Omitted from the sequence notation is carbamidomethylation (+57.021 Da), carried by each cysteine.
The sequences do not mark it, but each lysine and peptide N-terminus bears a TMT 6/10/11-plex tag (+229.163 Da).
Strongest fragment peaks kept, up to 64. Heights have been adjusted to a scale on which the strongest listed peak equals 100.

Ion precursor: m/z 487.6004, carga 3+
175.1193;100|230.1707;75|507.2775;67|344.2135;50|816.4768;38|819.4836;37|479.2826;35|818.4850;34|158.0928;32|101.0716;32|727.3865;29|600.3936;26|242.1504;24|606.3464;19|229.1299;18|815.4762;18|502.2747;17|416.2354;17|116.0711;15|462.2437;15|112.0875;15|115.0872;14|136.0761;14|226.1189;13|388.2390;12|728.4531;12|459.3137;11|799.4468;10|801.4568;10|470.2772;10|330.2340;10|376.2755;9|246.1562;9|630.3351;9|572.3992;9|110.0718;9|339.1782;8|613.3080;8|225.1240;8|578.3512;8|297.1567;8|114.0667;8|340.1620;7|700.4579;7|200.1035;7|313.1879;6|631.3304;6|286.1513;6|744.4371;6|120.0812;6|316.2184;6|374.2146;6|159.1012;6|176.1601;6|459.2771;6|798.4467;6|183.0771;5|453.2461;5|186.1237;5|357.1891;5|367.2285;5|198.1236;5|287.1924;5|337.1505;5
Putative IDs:
- NYVQPQAQQR - 95%
Modifications: only the fixed ones; Calculated monoisotopic mass: 1459.7735 Da; Intensity explained: 51%; Bonds covered: 7 of 9; Taxon: Mus musculus; Order taken from the database: A7-Q9
Labelled peaks: 101.0716 [Q immonium]; 112.0875 [R-NH3 immonium]; 136.0761 [Y immonium]; 158.0928 [y1-NH3]; 175.1193 [y1]; 230.1707 [whole tag]; 286.1513 [y2-NH3]; 297.1567 [int PQA]; 316.2184 [a1]; 344.2135 [b1]; 453.2461 [int VQPQ]; 479.2826 [a2]; 502.2747 [y4]; 507.2775 [b2]; 578.3512 [a3]; 606.3464 [b3]; 613.3080 [y5-NH3]; 630.3351 [y5]; 727.3865 [y6]

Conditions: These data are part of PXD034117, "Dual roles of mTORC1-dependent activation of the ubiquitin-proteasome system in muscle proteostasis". Derived from Mus musculus. Sample conditions: material: skeletal muscle. Digestion: trypsin. Acquisition instrument: Q Exactive HF.